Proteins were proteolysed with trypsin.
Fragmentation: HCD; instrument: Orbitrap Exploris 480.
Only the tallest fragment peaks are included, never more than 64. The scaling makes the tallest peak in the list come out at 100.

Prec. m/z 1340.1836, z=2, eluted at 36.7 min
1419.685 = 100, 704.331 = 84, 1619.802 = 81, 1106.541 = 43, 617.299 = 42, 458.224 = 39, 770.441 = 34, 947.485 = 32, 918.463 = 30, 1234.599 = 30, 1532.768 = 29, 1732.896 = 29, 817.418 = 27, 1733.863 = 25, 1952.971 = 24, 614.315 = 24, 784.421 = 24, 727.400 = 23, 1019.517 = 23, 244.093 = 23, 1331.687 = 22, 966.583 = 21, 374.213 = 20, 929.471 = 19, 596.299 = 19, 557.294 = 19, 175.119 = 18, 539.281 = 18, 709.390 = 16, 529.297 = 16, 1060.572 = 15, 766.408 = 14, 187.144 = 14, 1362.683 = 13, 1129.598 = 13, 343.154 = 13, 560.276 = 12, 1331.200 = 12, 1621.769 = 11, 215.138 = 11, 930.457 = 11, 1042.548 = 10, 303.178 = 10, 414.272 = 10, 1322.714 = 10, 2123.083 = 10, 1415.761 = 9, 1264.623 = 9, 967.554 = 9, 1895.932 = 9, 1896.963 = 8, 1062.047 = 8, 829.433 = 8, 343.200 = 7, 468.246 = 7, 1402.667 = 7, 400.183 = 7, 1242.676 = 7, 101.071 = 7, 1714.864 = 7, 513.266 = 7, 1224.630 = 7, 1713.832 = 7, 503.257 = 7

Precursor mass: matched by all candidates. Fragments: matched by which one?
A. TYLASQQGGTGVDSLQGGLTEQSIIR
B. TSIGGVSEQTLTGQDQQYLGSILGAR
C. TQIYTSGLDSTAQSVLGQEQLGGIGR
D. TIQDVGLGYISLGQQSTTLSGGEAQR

Answer: D

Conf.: confident, 99%
Peak annotations:
101.071 → Imm-Q
175.119 → y_1
187.144 → a_2
215.138 → b_2
244.093 → int. QD
303.178 → y_2
343.200 → b_3
374.213 → y_3
400.183 → int. QDVG
458.224 → b_4
503.257 → y_4
529.297 → a_5
539.281 → b_5-H2O
557.294 → b_5
560.276 → y_5
596.299 → b_6-H2O
614.315 → b_6
617.299 → y_6
704.331 → y_7
709.390 → b_7-H2O
727.400 → b_7
766.408 → b_8-H2O
784.421 → b_8
817.418 → y_8
918.463 → y_9
929.471 → b_9-H2O
930.457 → b_9-NH3
947.485 → b_9
1019.517 → y_10
1042.548 → b_10-H2O
1060.572 → b_10
1062.047 → y_21 2+
1106.541 → y_11
1129.598 → b_11-H2O
1234.599 → y_12
1242.676 → b_12-H2O
1331.200 → prec-H2O 2+
1331.687 → prec-NH3 2+
1362.683 → y_13
1402.667 → y_14-NH3
1419.685 → y_14
1532.768 → y_15
1619.802 → y_16
1714.864 → y_17-H2O
1732.896 → y_17
1895.932 → y_18
1952.971 → y_19
2123.083 → y_21